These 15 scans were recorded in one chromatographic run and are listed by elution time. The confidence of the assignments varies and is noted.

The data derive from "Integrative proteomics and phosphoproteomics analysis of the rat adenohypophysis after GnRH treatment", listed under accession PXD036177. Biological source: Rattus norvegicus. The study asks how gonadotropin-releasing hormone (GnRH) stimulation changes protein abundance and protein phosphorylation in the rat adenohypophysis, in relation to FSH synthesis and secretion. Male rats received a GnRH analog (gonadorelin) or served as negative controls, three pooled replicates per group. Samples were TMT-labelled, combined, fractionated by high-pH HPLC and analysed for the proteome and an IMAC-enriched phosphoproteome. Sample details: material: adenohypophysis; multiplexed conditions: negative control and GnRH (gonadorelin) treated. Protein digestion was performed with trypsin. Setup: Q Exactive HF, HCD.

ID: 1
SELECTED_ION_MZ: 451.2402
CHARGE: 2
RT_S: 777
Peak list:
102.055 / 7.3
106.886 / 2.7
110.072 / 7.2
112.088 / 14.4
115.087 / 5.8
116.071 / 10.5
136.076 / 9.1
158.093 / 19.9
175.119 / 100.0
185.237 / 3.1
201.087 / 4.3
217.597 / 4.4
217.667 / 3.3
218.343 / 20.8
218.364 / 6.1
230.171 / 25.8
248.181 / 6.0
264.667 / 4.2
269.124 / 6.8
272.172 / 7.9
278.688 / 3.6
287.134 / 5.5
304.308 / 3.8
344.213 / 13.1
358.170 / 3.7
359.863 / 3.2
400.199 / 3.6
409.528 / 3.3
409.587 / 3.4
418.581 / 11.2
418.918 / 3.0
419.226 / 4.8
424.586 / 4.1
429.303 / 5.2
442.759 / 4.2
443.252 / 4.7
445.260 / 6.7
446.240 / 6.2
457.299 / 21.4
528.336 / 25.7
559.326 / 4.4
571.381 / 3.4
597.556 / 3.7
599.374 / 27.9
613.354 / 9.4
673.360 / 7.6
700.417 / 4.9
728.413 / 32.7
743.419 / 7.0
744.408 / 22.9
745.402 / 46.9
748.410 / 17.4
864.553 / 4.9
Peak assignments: no assignments
Best match: unidentified

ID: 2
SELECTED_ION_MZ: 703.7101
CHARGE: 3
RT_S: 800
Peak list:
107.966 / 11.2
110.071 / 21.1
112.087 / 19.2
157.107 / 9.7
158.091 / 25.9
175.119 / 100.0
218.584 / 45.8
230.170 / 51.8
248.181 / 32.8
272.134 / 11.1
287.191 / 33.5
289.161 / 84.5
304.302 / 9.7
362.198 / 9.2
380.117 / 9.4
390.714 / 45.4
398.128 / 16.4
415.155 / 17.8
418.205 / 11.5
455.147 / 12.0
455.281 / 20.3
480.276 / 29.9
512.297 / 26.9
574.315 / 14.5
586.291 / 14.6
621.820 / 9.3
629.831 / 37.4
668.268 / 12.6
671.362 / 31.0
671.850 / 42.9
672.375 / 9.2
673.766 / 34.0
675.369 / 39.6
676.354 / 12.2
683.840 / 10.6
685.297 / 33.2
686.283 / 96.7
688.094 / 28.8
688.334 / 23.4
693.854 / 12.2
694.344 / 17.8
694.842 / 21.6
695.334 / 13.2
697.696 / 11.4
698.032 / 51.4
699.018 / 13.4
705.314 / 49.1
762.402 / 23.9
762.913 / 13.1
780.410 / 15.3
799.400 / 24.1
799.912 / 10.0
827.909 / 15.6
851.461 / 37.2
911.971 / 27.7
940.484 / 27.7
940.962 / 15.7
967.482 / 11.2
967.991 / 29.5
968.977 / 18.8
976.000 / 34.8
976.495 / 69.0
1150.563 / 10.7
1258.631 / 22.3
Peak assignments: no assignments
Best match: unknown

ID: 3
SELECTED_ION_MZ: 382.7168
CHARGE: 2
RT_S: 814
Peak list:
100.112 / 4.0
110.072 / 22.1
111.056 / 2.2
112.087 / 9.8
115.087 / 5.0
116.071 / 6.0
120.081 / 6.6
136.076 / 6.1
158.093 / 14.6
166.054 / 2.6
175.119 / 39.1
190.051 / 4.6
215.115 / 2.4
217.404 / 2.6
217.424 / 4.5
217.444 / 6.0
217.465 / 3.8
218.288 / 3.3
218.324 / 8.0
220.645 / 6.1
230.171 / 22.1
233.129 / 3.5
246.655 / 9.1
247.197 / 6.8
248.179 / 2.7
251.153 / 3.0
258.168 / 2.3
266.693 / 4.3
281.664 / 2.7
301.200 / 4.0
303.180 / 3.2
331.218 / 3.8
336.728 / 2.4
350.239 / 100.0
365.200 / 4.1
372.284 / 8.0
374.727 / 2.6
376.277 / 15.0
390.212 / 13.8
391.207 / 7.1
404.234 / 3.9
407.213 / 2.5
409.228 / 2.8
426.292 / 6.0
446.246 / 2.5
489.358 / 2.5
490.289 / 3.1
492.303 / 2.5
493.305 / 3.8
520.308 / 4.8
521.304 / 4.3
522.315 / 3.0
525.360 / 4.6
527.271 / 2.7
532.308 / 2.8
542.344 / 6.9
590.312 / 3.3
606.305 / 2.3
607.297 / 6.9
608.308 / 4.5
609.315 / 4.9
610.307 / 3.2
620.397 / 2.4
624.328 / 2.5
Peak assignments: no assignments
Best match: unassigned

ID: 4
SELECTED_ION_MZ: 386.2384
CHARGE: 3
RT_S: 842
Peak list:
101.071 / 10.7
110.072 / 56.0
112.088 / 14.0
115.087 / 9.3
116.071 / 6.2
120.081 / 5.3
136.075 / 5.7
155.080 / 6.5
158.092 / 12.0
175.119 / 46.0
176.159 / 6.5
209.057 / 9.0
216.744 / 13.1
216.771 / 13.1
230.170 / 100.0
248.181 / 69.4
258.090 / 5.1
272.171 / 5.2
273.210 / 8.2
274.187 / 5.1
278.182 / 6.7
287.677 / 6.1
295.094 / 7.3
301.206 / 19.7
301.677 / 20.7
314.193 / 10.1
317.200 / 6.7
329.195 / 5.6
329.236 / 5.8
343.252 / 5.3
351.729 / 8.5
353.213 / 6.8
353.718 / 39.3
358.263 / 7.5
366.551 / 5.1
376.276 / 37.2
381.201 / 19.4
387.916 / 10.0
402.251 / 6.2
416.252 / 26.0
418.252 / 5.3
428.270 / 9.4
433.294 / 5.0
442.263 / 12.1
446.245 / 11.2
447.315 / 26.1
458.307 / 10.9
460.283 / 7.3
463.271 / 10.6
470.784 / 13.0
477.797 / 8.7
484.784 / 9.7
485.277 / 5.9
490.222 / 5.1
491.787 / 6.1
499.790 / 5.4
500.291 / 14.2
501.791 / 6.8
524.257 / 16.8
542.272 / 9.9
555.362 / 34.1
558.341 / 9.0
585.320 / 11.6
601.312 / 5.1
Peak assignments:
m/z 175.119: y_1
m/z 274.187: y_2
m/z 458.307: y_4
m/z 555.362: y_5
m/z 278.182: y_5++
m/z 317.200: b_1
m/z 446.245: b_2
m/z 301.677: b_3++
m/z 442.263: b_6++
m/z 158.092: y_1-NH3
m/z 585.320: b_3-NH3
m/z 418.252: a_2
m/z 112.088: imm R-NH3
m/z 230.170: cleaved tag
Best match: [+229.1629]-SERPALVR
Posterior probability: 80%
Runners-up: none close

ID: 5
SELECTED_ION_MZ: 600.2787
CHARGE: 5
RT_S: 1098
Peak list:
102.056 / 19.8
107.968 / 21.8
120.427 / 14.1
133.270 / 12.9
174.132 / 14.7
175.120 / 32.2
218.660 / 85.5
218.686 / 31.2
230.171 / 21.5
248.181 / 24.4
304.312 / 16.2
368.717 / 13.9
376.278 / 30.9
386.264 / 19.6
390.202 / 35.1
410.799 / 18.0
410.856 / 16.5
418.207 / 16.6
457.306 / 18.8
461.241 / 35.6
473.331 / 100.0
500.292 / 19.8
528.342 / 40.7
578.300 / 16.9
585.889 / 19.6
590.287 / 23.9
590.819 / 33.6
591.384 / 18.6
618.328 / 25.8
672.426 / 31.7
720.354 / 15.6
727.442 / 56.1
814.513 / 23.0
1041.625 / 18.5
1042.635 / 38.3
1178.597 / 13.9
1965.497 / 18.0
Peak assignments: no assignments
Best match: no confident match

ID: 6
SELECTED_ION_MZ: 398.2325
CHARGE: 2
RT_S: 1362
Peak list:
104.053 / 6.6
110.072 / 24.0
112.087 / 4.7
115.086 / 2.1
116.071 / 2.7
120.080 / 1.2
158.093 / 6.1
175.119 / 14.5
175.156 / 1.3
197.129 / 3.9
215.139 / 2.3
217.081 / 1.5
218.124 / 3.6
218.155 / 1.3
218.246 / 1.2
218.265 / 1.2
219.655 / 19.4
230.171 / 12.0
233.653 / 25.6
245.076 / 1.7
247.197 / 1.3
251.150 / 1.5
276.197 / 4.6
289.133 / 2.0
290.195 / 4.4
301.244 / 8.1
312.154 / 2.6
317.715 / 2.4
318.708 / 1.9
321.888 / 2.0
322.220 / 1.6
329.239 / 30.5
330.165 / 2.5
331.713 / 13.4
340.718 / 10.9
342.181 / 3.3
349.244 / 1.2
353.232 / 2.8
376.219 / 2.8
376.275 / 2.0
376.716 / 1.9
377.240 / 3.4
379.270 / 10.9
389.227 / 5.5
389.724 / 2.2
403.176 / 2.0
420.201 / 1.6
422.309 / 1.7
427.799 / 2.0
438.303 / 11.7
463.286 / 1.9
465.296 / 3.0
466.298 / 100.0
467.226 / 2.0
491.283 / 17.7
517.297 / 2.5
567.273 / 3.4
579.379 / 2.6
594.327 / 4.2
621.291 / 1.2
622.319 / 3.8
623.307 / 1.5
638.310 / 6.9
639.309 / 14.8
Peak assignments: no assignments
Best match: unknown

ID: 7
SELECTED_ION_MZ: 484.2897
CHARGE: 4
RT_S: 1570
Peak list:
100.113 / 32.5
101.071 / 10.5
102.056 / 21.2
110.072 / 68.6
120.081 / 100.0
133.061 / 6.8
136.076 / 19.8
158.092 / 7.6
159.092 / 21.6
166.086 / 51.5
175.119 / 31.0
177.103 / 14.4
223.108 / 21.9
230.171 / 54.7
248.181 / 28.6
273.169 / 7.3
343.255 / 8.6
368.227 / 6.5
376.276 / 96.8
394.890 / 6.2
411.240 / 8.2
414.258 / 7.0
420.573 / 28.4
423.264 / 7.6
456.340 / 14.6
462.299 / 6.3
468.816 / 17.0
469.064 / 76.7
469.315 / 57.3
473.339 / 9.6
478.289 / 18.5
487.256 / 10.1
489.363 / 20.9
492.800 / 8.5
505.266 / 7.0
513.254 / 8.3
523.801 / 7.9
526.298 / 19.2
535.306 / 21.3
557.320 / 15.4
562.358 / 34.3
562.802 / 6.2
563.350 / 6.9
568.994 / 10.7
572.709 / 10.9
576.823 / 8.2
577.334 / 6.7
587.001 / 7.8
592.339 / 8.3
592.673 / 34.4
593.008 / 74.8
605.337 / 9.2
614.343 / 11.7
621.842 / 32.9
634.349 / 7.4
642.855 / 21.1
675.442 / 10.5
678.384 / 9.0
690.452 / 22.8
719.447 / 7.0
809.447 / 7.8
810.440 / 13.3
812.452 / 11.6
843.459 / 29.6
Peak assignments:
m/z 376.276: y_1
m/z 562.358: y_2
m/z 675.442: y_3
m/z 423.264: b_3++
m/z 420.573: b_6+++
m/z 273.169: y_2-NH3++
m/z 414.258: b_3-H2O++
m/z 492.800: b_4-NH3++
m/z 557.320: b_5-NH3++
m/z 621.842: b_6-NH3++
m/z 678.384: b_7-NH3++
m/z 102.056: imm E
m/z 159.092: imm W
m/z 230.171: cleaved tag
Best match: [+229.1629]-EK[+229.1629]EREELWK[+229.1629]
Posterior probability: 55%
Runners-up: none close

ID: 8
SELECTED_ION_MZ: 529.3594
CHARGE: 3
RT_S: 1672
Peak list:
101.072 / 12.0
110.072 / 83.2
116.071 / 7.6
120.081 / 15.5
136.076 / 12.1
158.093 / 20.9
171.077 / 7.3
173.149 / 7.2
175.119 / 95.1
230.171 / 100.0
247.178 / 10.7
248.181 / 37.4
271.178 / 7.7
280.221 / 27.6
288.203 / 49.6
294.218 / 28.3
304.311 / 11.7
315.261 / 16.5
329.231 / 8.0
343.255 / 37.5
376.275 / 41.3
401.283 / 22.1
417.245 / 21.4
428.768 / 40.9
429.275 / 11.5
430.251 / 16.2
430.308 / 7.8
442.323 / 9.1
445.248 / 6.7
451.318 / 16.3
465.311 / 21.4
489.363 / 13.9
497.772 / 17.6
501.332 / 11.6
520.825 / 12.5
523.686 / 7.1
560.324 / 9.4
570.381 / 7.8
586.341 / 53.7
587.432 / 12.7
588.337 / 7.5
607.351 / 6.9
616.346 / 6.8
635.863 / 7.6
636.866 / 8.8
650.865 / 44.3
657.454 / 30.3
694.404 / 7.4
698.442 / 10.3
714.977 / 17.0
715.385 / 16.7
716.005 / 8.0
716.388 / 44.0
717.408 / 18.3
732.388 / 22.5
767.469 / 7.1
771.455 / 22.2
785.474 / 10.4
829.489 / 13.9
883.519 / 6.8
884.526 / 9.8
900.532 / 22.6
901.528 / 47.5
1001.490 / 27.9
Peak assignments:
m/z 376.275: y_1
m/z 489.363: y_2
m/z 657.454: y_4
m/z 329.231: y_4++
m/z 587.432: b_1
m/z 294.218: b_1++
m/z 401.283: b_3++
m/z 465.311: b_4++
m/z 523.686: parent-NH3+++
m/z 101.072: imm Q
m/z 230.171: cleaved tag
Best match: [+229.1629]-K[+229.1629]ITQPALK[+229.1629]
Posterior probability: 60%
Runners-up: none close

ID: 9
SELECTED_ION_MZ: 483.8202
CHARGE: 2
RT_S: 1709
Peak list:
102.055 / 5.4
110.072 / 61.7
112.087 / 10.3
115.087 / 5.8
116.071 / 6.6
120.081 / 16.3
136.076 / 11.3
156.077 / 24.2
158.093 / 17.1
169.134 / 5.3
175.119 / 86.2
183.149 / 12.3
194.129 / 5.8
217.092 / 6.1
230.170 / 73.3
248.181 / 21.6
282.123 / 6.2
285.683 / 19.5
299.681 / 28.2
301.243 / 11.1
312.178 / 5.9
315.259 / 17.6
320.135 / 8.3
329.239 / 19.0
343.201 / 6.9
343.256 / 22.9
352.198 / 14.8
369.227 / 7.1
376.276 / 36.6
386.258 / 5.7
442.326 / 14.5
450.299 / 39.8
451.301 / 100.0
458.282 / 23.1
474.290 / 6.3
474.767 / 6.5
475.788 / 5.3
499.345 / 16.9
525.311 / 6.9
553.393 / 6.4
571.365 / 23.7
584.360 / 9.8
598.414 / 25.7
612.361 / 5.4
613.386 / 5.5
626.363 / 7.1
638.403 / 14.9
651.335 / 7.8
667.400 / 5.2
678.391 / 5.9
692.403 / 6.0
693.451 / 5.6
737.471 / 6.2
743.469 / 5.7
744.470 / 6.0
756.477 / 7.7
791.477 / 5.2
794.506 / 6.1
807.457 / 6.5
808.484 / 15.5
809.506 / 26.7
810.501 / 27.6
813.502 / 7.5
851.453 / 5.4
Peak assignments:
m/z 175.119: y_1
m/z 369.227: y_3
m/z 638.403: y_6
m/z 329.239: b_1
m/z 386.258: b_2
m/z 499.345: b_3
m/z 598.414: b_4
m/z 158.093: y_1-NH3
m/z 352.198: y_3-NH3
m/z 301.243: a_1
m/z 112.087: imm R-NH3
m/z 230.170: cleaved tag
Best match: [+229.1629]-VGIVPPR
Posterior probability: 35%
Runners-up: none close

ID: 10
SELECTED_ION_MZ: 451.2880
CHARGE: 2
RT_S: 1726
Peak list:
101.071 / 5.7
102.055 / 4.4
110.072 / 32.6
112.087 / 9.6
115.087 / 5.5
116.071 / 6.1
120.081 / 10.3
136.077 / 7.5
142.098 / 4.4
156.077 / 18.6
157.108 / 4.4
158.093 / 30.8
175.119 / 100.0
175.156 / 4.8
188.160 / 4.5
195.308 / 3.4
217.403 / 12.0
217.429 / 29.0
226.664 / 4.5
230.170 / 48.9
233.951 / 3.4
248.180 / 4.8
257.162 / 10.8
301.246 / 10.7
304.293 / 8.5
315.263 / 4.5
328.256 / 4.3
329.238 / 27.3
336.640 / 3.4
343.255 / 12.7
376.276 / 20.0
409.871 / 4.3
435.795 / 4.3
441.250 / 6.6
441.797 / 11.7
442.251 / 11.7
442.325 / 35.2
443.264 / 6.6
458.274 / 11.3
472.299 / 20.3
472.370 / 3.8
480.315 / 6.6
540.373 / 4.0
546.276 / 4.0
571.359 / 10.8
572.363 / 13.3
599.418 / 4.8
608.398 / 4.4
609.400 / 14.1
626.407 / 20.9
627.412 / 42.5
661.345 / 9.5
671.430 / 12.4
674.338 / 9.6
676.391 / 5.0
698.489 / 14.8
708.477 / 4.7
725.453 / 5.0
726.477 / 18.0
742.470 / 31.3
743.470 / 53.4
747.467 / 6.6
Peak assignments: no assignments
Best match: no peptide assigned

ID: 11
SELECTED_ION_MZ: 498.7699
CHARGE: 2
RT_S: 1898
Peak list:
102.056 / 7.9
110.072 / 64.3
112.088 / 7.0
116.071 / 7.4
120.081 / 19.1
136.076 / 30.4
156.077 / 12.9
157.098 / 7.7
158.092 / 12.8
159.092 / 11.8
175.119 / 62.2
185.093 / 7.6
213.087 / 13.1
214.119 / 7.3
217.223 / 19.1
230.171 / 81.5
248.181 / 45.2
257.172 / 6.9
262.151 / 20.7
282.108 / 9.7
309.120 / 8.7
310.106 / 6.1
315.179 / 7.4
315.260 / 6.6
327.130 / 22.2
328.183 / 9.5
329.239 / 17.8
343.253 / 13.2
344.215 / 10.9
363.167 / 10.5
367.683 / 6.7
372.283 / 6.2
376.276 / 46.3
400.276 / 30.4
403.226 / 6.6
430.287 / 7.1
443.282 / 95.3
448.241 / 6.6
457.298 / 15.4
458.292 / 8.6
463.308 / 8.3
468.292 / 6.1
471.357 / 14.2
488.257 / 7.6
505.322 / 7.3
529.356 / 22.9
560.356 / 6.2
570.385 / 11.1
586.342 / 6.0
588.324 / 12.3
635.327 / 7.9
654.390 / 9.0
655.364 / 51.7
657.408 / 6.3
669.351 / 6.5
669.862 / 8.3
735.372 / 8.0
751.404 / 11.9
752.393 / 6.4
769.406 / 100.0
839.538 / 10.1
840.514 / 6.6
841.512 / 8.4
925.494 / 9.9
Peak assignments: no assignments
Best match: no reliable match

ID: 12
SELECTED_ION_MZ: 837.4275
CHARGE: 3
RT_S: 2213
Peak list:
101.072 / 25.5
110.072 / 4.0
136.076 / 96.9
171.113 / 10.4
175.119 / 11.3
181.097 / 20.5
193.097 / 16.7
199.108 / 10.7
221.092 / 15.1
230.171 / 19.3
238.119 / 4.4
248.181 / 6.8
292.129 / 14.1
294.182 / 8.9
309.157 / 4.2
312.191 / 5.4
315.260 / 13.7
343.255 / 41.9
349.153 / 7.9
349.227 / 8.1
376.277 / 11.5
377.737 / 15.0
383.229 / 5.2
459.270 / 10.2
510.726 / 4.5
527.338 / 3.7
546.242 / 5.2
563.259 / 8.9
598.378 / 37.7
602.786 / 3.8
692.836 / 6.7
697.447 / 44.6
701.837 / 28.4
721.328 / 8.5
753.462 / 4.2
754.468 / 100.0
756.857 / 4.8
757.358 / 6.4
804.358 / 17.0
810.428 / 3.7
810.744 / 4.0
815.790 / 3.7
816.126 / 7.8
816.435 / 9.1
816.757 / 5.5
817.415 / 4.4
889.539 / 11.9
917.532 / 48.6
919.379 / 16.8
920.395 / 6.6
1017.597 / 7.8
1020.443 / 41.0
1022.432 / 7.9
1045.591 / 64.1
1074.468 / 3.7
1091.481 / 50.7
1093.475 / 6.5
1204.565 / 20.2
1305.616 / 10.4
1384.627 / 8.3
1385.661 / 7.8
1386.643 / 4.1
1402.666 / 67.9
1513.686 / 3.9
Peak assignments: no assignments
Best match: no peptide assigned

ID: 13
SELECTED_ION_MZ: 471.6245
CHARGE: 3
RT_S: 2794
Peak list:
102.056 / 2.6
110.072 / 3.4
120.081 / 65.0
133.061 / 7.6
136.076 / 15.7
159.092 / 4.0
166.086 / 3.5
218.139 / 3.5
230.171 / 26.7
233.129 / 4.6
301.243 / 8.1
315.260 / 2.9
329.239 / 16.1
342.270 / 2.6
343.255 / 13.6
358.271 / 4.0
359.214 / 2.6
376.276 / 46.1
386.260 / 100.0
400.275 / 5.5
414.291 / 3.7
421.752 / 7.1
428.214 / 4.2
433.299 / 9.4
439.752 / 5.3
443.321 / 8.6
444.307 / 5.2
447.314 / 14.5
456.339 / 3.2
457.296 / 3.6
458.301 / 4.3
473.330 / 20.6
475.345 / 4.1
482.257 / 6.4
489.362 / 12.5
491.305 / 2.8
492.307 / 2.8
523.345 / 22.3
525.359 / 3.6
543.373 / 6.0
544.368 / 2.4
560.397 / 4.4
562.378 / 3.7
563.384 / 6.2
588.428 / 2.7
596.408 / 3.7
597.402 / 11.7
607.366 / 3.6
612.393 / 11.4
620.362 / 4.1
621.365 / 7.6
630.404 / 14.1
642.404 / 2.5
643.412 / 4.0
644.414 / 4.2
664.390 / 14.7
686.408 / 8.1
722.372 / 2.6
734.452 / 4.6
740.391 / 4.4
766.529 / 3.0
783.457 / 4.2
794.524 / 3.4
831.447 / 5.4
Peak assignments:
m/z 376.276: y_1
m/z 489.362: y_2
m/z 343.255: b_1
m/z 456.339: b_2
m/z 543.373: b_3
m/z 630.404: b_4
m/z 525.359: b_3-H2O
m/z 612.393: b_4-H2O
m/z 315.260: a_1
m/z 136.076: imm Y
m/z 230.171: cleaved tag
Best match: [+229.1629]-ILSSYMLK[+229.1629]
Posterior probability: 90%
Runners-up: none close
PTMs: a TMT 6/10/11-plex tag on the N-terminus and a TMT 6/10/11-plex tag on K8

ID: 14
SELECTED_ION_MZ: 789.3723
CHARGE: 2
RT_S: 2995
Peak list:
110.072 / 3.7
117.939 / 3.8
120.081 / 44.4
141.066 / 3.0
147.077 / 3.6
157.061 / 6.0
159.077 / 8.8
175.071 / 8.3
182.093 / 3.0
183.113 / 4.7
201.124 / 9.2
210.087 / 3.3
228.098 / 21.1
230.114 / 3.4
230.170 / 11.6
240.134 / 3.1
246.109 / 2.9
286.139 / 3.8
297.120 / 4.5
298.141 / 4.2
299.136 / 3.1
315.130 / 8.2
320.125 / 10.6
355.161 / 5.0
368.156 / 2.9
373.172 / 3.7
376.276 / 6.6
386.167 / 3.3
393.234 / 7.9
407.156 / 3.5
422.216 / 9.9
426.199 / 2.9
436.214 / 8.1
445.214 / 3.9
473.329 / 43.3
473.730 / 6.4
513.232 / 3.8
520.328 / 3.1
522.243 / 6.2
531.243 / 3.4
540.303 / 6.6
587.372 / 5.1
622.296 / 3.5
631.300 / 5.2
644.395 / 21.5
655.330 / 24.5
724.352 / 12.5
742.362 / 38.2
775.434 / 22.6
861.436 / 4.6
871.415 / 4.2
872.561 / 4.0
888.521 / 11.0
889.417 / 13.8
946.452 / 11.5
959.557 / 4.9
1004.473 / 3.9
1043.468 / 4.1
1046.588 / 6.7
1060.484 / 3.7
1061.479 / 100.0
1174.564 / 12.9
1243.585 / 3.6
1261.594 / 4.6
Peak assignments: no assignments
Best match: no reliable match

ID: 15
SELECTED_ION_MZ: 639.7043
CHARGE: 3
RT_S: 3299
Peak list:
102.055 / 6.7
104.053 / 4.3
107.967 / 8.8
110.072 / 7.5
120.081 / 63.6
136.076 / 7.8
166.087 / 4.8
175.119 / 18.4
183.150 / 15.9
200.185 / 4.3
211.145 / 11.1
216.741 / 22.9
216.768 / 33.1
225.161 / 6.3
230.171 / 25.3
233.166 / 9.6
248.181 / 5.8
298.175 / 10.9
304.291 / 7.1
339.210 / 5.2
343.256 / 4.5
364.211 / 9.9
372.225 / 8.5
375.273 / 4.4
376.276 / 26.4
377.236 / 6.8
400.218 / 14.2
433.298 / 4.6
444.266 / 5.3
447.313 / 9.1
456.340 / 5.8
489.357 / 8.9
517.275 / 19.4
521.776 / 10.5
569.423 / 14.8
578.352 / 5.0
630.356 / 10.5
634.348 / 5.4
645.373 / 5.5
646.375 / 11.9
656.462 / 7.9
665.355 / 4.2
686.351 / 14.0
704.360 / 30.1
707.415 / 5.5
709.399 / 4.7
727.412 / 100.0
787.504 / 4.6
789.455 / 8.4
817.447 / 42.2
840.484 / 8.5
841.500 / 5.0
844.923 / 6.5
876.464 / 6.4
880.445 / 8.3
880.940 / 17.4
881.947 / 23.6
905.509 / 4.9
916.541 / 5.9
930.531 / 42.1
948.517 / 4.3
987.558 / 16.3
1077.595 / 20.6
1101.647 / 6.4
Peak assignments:
m/z 175.119: y_1
m/z 517.275: y_5
m/z 630.356: y_6
m/z 727.412: y_7
m/z 364.211: y_7++
m/z 840.484: y_8
m/z 987.558: y_9
m/z 704.360: b_5
m/z 817.447: b_6
m/z 930.531: b_7
m/z 1077.595: b_8
m/z 709.399: y_7-H2O
m/z 686.351: b_5-H2O
m/z 183.150: internal IP-CO
m/z 211.145: internal IP
m/z 120.081: imm F
m/z 230.171: cleaved tag
Best match: [+229.1629]-GLGC[+57.0215]SLLFIPLGAVDR
Posterior probability: 90%
Runners-up: none close
PTMs: a TMT 6/10/11-plex tag on the N-terminus and carbamidomethylation on C4; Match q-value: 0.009; Protein match: Mannosyltransferase (Alg12, B1WBY3); Position in protein: 272-287